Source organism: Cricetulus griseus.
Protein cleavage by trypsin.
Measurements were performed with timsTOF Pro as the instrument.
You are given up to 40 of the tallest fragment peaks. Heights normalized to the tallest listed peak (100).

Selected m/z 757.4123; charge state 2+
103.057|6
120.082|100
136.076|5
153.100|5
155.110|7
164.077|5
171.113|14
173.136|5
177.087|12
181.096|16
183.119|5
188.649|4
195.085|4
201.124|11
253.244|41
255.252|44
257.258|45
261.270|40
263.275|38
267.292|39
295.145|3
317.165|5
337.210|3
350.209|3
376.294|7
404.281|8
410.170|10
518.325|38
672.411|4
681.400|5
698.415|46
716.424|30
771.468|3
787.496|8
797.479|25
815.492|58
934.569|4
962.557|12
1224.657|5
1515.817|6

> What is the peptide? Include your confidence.
#1 [TMTpro]-VNPTVFFDISA, 0.99

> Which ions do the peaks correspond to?
mz,ion
120.082,immonium F
815.492,b5
698.415,b4-H2O
518.325,b2
716.424,b4
797.479,b5-H2O
962.557,b6
177.087,y2
201.124,internal TV
410.170,internal FFD
404.281,b1
787.496,a5
1224.657,b8
934.569,a6
295.145,internal FF